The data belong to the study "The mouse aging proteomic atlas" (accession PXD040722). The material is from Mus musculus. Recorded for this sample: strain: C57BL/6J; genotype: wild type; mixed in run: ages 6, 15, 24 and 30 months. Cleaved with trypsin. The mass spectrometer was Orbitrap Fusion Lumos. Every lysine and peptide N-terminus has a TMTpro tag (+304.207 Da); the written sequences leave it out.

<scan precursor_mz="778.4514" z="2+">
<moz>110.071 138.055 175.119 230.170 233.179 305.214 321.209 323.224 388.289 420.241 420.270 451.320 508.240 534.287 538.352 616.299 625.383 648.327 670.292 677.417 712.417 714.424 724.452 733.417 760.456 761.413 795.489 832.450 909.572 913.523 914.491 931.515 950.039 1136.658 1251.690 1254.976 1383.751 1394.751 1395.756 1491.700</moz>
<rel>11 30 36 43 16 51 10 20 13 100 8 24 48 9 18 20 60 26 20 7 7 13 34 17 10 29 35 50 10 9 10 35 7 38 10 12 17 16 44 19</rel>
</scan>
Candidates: {"N[+0.9840]NNLAVSSK": "99%"}
Precursor error: +1.3 ppm | Cleavages seen: 8 of 8 | Organism: Mus musculus | Neutral mass: 1554.888 Da
Matched peaks:
420.241	b1
625.383	y3
305.214	tag ion
832.450	b5
1136.658	y8
795.489	y5
931.515	b6
724.452	y4
761.413	b4
648.327	b3
451.320	y1
538.352	y2
733.417	a4
914.491	b6-NH3
534.287	b2